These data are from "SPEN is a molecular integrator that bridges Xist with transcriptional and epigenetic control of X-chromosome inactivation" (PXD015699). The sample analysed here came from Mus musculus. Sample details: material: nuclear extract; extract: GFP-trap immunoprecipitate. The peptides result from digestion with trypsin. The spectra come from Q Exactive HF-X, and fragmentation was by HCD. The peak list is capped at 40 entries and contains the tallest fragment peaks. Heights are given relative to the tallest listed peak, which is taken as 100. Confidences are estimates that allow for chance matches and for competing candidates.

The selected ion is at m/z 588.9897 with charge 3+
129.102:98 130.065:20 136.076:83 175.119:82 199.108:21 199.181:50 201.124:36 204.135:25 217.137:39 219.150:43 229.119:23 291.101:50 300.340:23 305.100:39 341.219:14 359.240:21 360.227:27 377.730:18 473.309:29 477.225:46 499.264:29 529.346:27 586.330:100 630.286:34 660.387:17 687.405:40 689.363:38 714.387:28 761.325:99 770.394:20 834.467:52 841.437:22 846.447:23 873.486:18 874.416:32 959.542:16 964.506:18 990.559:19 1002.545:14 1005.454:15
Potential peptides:
1. VENATLFGVFVDIGVGK 0.90
Mods: none; Formula: C82H129N19O24; Theoretical neutral mass: 1763.9458 Da; Explained intensity: 24%; Taxon: Mus musculus; Order not fixed by the main ion series: V1-E2, N3-F7, G8-V9, V11-D12, G14-V15, G16-K17
Identified fragments:
* 129.102 = y1-H2O
* 201.124 = a2
* 204.135 = y2
* 229.119 = b2
* 360.227 = y4
* 473.309 = y5
* 687.405 = y7
* 834.467 = y8
* 990.559 = y10